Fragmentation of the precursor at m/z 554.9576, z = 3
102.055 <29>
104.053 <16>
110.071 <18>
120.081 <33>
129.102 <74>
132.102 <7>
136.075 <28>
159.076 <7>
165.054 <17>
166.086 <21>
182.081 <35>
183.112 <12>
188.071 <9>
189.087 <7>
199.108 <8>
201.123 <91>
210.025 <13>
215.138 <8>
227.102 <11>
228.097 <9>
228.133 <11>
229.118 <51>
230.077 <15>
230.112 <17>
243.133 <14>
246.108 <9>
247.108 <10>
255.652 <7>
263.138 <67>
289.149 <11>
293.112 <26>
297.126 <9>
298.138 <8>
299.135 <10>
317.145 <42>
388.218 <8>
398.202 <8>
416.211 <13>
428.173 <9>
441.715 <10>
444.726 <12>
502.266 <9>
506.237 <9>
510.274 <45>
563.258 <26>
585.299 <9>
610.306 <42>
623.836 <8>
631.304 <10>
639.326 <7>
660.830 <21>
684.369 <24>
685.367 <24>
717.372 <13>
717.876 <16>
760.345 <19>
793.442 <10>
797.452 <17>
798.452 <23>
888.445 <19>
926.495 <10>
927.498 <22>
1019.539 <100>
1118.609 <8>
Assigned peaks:
y1 +L 132.102
y6 793.442
y8 +PE 1019.539
y8++ 510.274
y9 +V 1118.609
y11++ +GA 623.836
y13++ +ST 717.876
b2 +VE 229.118
y6-H2O++ 388.218
b3-H2O 298.138
a2 201.123
int. STG-H2O 228.097
int. GAV 228.133
int. TGA 230.112
int. STG 246.108
int. STGA 317.145
int. PEFK 502.266
int. PEFKE 631.304
int. PEFKEE 760.345
Imm-E 102.055
Imm-F 120.081
Leading candidate: VESTGAVPEFKEEKL
Chance of being right: 90%
Modified residues: none
Molecular formula: C74H119N17O26
Monoisotopic mass: 1661.8512 Da
Precursor error: -0.1 ppm
Explained intensity: 41%
Bonds covered: 6 of 14
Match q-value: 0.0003
Protein match: Hydroxysteroid dehydrogenase-like protein 2 (HSDL2, Q6YN16)
Species: Homo sapiens
Peptide ends: one end was not made by the enzyme
Stretches of unproven order: V1-E2, S3-T4, G5-A6, P8-E9, F10-K14

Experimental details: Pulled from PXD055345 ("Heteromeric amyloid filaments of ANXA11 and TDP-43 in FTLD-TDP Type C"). The sample was sourced from Homo sapiens. Experimental condition: material: prefrontal cortex, sarkosyl-insoluble filament extract; clinical group: FTLD-TDP type C; extract: sarkosyl-insoluble, chymotrypsin digest; fraction: 1. Proteolysis was carried out with chymotrypsin. MS2 spectra: HCD, acquired on Q Exactive Plus.